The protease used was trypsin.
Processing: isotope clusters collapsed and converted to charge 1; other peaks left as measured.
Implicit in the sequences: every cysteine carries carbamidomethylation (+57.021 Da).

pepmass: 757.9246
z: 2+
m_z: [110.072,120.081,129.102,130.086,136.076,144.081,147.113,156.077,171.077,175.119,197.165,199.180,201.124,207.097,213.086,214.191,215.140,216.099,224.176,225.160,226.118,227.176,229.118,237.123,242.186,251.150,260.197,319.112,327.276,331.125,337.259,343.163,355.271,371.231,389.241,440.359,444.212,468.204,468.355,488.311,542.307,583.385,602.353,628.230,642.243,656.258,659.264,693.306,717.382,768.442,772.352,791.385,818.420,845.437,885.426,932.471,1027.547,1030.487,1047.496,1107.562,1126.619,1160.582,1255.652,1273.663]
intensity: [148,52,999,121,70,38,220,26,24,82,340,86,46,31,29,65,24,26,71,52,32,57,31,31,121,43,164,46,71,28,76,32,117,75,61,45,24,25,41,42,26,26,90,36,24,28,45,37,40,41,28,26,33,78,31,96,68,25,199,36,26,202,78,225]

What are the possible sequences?
1. KIIIDNTDNVELK | very high

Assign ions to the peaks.
y1-18 (129.102); y1-17 (130.086); y1 (147.113); internal II-28 (199.180); internal ID-28 (201.124); a2 (214.191); internal NT (216.099); b2-18 (224.176); b2-17 (225.160); internal II (227.176); internal ID (229.118); b2 (242.186); y2 (260.197); a3 (327.276); internal DNT (331.125); b3-18 (337.259); internal IDN (343.163); b3 (355.271); y3-18 (371.231); y3 (389.241); a4 (440.359); internal IDNT (444.212); b4 (468.355); y4 (488.311); b5 (583.385); y5 (602.353); y6 (717.382); y7 (818.420); y8 (932.471); b9 (1027.547); y9 (1047.496); b10 (1126.619); y10 (1160.582); b11 (1255.652); y11 (1273.663)

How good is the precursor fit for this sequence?
We calculate m/z 757.9249, so the error is -0.3 ppm.